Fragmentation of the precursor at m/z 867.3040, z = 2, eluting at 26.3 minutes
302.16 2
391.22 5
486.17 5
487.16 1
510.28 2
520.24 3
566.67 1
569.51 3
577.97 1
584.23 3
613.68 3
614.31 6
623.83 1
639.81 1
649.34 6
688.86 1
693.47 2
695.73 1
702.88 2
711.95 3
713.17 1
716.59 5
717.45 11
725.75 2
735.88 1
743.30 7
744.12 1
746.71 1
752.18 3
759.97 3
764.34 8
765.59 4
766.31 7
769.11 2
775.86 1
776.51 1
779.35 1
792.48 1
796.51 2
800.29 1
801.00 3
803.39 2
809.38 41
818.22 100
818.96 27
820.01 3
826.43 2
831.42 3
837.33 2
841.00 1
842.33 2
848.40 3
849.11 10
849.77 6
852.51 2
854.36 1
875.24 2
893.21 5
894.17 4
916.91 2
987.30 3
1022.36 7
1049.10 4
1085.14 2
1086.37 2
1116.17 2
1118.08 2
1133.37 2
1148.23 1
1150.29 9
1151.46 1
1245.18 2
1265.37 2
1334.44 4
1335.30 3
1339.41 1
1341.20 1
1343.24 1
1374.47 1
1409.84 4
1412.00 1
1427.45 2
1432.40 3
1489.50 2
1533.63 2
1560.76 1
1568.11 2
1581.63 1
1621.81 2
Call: SDVS(+79.97)DQEEDEESER
Assignment confidence: near certain, 99%
Runners-up: none in contention
Modifications: phosphorylation on S4
Elemental formula: C62H97N18O38P
Calculated monoisotopic mass: 1732.5949 Da
Precursor error: -0.8 ppm
Bonds covered: 9 of 13
Protein's organism: Mus musculus
Order not fixed by the main ion series: S1-D2, S4-D5, S12-R14
Peaks accounted for: y3 391.22 | y4 520.24 | y5 649.34 | y6 764.34 | y7 893.21 | y8 1022.36 | y9 1150.29 | y11 1432.40 | y12++ 766.31 | b3 302.16 | b5 584.23 | y11-H3PO4 1334.44 | y12-H3PO4++ 717.45 | b5-H3PO4 486.17 | b6-H3PO4 614.31 | b7-H3PO4 743.30 | b9-H3PO4 987.30 | parent-H3PO4++ 818.22 | b5-H3PO4 iso1 487.16 | b7-H3PO4 iso1 744.12 | y9 iso1 1151.46 | y11-H3PO4 iso1 1335.30

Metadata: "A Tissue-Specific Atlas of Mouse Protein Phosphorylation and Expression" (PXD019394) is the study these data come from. Origin (species): Mus musculus. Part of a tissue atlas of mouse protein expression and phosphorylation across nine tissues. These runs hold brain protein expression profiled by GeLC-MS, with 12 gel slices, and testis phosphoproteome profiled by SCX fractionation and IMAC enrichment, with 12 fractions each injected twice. Experimental condition: run type: fraction series; material: testis; extract: phosphopeptides, SCX-IMAC enrichment; fraction: 5. Digestion enzyme: trypsin. Run on LTQ Orbitrap, fragmented with CID. Fragment m/z values are accurate only to about 0.5.